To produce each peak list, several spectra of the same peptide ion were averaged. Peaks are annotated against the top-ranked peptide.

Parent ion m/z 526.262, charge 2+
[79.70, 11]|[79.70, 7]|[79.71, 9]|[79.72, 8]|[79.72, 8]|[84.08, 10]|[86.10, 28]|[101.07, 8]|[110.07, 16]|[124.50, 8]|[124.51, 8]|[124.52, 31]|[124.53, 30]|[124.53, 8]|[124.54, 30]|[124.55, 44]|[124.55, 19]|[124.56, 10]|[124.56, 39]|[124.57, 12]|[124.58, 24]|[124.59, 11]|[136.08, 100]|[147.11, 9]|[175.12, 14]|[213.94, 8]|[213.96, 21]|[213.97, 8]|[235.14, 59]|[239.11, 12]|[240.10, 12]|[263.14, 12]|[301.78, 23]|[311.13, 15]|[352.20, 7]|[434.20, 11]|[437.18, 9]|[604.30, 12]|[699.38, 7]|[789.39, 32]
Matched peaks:
  101.07 Q immonium
  136.08 Y immonium
  175.12 y1
  235.14 a2
  263.14 b2
  434.20 y4
  604.30 y6
  789.39 y8
Ranking:
* YVGQAVSGDR	probable, 90%
Modifications: none; Formula: C44H70N14O16; Explained intensity: 33%; Protein match: Phosphoribosylformylglycinamidine synthase (purL, P15254); Residues: 954-963; Stretches of unproven order: Y1-V2, G3-Q4, A5-V6, S7-D9

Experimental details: The sample comes from Escherichia coli. The data were collected using HCD fragmentation.